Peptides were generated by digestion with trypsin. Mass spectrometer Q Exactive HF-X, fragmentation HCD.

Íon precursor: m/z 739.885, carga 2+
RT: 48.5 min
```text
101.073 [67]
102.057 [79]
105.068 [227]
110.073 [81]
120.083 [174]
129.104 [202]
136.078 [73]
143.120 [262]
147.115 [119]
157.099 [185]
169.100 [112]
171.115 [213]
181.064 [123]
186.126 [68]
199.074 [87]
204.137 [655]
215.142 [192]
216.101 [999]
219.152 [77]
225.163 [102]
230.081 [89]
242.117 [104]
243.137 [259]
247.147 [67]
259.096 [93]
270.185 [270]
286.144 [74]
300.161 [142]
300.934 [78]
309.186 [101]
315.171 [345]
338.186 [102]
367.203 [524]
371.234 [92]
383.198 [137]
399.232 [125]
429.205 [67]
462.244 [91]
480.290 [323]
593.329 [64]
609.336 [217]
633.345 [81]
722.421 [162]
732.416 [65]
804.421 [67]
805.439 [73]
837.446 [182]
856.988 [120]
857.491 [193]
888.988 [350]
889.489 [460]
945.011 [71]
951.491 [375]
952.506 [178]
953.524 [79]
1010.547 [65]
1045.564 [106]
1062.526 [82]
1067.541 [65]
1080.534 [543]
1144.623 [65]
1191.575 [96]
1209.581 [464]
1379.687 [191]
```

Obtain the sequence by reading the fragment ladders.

The precursor at m/z 739.885 with charge 2+ has a neutral mass of 1477.755 Da.

y series (read from the C-terminus; start 19.018, water plus a proton):
y1 147.115: +128.097 = K
y2 204.137: +57.022 = G
y3 367.203: +163.066 = Y
y4 480.290: +113.087 = L/I
y5 609.336: +129.046 = E
y6 722.421: +113.085 = L/I
y7 837.446: +115.025 = D
y8 951.491: +114.045 = N
y9 1080.534: +129.043 = E
y10 1209.581: +129.047 = E
y12 1379.687: +170.106 = maybe A + V, or G + L/I; order not shown
MH+ minus the last y ion: 99.08 = V

b ladder from the N-terminus, baseline proton = 1.007:
b(n) 157.099: +156.092 = maybe R, or G + V; order not shown
b(n) 270.185: +113.086 = L/I
b(n) 399.232: +129.047 = E

Across the two ladders, b 157.099 to the complement of y 1379.687: 57.02 = G

The peptide in the match is VGLEENDLELYGK, at 1477.730 Da by calculation. The steps do not tell L from I, so the letters chosen there are not shown by the ladders.

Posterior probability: 0.99
Assigned peaks: {"102.06": "immonium E", "129.10": "a2", "136.08": "immonium Y", "143.12": "int. GL-28", "147.12": "y1", "157.10": "b2", "171.12": "int. GL", "186.13": "y2-18", "204.14": "y2", "215.14": "int. LE-28", "230.08": "int. ND", "243.14": "int. LE", "259.10": "int. EE", "270.19": "b3", "300.16": "int. GLE", "367.20": "y3", "371.23": "a4", "399.23": "b4", "429.21": "int. GLEE", "480.29": "y4", "609.34": "y5", "722.42": "y6", "837.45": "y7", "951.49": "y8", "1062.53": "y9-18", "1080.53": "y9", "1191.58": "y10-18", "1209.58": "y10", "1379.69": "y12"}